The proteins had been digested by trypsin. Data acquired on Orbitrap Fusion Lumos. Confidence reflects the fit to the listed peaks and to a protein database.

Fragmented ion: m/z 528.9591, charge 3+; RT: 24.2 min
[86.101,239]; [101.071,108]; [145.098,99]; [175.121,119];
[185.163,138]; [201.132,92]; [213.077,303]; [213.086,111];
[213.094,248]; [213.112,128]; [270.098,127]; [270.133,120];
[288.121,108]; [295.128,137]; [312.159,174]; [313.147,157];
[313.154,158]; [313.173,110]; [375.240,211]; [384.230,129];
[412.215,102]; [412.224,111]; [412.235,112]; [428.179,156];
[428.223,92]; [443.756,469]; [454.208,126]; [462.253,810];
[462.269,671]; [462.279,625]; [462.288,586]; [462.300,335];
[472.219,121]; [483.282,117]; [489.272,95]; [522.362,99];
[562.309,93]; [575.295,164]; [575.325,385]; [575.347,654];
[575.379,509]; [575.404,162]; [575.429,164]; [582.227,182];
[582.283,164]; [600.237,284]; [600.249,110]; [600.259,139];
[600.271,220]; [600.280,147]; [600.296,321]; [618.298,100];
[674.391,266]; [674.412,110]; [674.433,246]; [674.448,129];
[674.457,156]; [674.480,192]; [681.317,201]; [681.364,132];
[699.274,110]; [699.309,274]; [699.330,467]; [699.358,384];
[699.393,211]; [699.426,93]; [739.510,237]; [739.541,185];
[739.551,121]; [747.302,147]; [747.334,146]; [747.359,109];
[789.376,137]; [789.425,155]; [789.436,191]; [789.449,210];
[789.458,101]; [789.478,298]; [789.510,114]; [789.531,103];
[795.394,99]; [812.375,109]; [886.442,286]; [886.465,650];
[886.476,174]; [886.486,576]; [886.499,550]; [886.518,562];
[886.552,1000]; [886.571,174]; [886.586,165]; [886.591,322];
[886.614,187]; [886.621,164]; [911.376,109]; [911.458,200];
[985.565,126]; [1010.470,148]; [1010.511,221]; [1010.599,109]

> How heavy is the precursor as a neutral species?
1583.855 Da, i.e. (m/z − 1.00728) × 3.

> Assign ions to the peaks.
- 175.121: y1 +R
- 375.240: y3 +SI
- 462.269: y4 +S
- 575.347: y5 +I
- 674.412: y6 +V
- 789.449: y7 +D
- 886.499: y8 +P
- 443.756: y8^2
- 985.565: y9 +V
- 288.121: b3 +ATD
- 472.219: b5 +PS
- 600.259: b6 +Q
- 699.330: b7 +V
- 911.376: b9 +PD
- 1010.470: b10 +V
- 454.208: b5-18
- 681.317: b7-18
- 145.098: a2
- 312.159: int. VPD
- 313.154: int. PSQ
- 412.215: int. PSQV
- 428.179: int. DPSQ
- 101.071: immonium Q

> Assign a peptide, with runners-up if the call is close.
ATDPSQVPDVISSIR
Confidence in the match: 99%

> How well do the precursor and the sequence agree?
Against the calculated m/z of 528.9458, the error is +25.2 ppm.

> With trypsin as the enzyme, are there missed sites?
No.

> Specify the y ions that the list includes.
y1, y3, y4, y5, y6, y7, y8 and y9.

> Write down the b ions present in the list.
b3, b5, b6, b7, b9 and b10.